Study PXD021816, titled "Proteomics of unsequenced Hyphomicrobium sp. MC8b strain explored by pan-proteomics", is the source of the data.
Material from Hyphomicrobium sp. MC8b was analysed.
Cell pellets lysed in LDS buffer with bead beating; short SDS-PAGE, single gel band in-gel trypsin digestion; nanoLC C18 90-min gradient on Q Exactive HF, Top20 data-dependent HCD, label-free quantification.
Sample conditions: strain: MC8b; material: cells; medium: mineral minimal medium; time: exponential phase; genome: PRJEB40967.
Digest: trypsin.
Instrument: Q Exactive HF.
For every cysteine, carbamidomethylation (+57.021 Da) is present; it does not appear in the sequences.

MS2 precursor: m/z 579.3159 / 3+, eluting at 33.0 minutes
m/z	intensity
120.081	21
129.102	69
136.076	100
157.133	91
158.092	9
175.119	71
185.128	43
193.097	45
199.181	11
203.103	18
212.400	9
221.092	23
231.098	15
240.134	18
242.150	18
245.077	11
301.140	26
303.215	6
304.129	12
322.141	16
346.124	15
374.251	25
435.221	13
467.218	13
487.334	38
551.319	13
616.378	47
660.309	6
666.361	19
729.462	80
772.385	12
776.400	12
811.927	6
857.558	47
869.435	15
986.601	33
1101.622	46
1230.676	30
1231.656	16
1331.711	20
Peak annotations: {"imm. Y": 136.076, "a(2)+": 157.133, "y(1)-NH3+": 158.092, "y(1)+": 175.119, "b(2)+": 185.128, "internal GY-CO": 193.097, "internal TE-CO": 203.103, "internal GY": 221.092, "internal TE": 231.098, "b(3)+": 242.150, "internal ED": 245.077, "y(2)+": 303.215, "internal GYT-H2O": 304.129, "internal GYT": 322.141, "internal TED": 346.124, "y(3)+": 374.251, "y(4)+": 487.334, "y(9)++": 551.319, "y(5)+": 616.378, "y(11)++": 666.361, "y(6)+": 729.462, "y(13)++": 776.400, "y(14)++": 811.927, "y(7)+": 857.558, "y(8)+": 986.601, "y(9)+": 1101.622, "y(10)+": 1230.676, "y(11)+": 1331.711}
Call: LAGYTEDEKLEIAKR (prob. 90%)
Modifications: none; Molecular formula: C76H126N20O26; Intensity explained: 80%; Order not shown by the fragments: none